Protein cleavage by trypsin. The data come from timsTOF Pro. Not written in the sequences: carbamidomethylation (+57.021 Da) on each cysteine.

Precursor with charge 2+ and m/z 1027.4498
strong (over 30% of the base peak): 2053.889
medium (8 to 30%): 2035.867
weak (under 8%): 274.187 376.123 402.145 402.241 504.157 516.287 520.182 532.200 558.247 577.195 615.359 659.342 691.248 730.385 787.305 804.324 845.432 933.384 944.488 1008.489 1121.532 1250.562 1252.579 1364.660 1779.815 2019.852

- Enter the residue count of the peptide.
  Peptide length = 18 residues.

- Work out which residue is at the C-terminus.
  Arginine (R).

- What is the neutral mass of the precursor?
  The neutral mass is 2052.885 Da, from (m/z − 1.00728) × 2.

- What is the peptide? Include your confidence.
  CNTGSGNIENYNDVNQVR
Certainty: almost certain

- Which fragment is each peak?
  274.187 = y2, 402.241 = y3, 516.287 = y4, 615.359 = y5, 730.385 = y6, 1121.532 = y9, 1250.562 = y10, 1779.815 = y16, 376.123 = b3, 520.182 = b5, 577.195 = b6, 691.248 = b7, 804.324 = b8, 933.384 = b9, 787.305 = b8-NH3, 2053.889 = p